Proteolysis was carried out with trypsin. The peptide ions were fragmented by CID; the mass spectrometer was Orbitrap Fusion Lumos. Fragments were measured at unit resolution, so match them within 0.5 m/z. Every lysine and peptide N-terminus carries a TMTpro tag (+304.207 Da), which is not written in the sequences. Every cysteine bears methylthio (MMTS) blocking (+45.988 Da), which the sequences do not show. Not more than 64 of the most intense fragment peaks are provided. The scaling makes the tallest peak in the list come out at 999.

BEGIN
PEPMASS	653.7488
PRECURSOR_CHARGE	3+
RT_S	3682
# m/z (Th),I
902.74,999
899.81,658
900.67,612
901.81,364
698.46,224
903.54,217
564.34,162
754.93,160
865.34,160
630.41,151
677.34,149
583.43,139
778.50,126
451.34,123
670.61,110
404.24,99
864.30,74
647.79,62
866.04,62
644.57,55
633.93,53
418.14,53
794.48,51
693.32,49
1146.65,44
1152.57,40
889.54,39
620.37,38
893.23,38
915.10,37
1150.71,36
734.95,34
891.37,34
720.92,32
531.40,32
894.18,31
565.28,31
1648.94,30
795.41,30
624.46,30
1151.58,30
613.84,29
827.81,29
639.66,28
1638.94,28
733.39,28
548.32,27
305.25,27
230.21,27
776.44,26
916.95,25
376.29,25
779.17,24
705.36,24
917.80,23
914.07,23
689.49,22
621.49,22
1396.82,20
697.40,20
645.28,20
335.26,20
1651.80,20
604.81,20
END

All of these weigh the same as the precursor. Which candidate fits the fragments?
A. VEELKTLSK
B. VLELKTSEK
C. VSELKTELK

C, namely VSELKTELK.

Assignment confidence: 99%
Assigned peaks: 698.46 b7++, 564.34 y2, 754.93 b8++, 583.43 b5++, 778.50 y8++, 451.34 y1, 670.61 y6++, 404.24 b1, 633.93 b6++, 794.48 y4, 693.32 y3, 620.37 b3, 734.95 y7++, 565.28 y2 isotope, 795.41 y4 isotope, 613.84 y5++, 733.39 b4, 776.44 y4-H2O, 376.29 a1, 689.49 b7-H2O++